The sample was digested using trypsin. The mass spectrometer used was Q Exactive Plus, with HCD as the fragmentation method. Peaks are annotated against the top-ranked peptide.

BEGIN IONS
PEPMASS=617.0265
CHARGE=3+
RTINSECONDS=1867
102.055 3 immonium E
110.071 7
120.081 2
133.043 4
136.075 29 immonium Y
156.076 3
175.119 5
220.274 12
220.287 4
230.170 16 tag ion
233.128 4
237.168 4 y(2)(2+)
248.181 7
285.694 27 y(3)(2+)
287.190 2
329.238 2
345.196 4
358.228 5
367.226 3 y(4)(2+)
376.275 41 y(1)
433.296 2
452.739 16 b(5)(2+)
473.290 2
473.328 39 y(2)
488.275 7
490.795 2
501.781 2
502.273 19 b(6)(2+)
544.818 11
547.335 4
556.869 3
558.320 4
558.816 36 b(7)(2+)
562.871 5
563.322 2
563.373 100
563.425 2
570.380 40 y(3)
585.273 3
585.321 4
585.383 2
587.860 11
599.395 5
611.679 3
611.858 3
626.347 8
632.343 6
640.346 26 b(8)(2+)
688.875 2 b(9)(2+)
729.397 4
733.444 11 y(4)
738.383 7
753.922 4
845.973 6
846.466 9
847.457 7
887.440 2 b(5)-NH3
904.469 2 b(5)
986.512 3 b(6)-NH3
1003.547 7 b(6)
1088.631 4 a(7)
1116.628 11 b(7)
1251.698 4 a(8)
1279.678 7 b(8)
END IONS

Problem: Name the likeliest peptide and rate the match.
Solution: [TMT6plex]-ERPYEVIYPPK[TMT6plex], firm

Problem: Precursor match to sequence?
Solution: Since the calculated m/z is 617.0256, the error works out to +1.4 ppm.

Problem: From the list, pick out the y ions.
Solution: y1, y2, y3 and y4.

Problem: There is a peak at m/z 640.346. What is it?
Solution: Ion b(8)(2+) is the peak at m/z 640.346: the first 8 residues (ERPYEVIY), charge 2+.

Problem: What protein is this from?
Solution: MCE family protein (DQK91_04095, A0A6P1ZND8), residues 293 to 303 (not unique: other genes encoding it, 1).